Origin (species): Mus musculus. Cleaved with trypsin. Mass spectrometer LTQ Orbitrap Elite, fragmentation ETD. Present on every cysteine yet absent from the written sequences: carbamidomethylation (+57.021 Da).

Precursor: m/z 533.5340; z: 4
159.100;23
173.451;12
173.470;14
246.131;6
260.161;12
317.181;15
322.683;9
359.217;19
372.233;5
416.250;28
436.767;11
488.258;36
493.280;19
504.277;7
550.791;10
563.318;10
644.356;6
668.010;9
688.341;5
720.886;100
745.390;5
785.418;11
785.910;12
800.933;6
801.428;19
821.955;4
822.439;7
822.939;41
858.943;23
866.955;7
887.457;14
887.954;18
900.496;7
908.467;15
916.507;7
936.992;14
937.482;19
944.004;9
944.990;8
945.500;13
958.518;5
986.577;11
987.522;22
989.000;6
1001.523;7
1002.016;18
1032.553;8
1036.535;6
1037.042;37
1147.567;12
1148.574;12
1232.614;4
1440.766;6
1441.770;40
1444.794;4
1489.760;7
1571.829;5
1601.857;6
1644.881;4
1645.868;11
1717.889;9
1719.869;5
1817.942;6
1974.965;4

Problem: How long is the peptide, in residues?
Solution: 18 residues in total.

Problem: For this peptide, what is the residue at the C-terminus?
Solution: Arginine, R.

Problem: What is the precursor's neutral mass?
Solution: Subtract 1.00728 from the m/z and multiply the result by 4: 2130.107 Da.

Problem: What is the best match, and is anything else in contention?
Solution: IEGVFERPSDEVIRELSR (confidence 99%)

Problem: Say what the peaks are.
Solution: 159.100: z1; 246.131: z2; 260.161: c2; 317.181: c3; 322.683: z5++; 359.217: z3; 416.250: c4; 488.258: z4; 493.280: z8++; 504.277: y4; 550.791: z9++; 563.318: c5; 644.356: z5; 668.010: z17+++; 688.341: c12++; 720.886: z12++; 785.418: z13++; 822.939: c14++; 858.943: z14++; 887.457: c15++; 887.954: c15++ iso1; 908.467: z15++; 936.992: z16++; 944.004: c16++; 945.500: c8; 987.522: c17++; 1001.523: z17++; 1032.553: c9; 1147.567: c10; 1148.574: c10 iso1; 1440.766: z12; 1441.770: z12+H; 1644.881: c14; 1717.889: z14+H

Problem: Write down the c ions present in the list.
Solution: c2, c3, c4, c5, c8, c9, c10, c12, c14, c15, c16 and c17.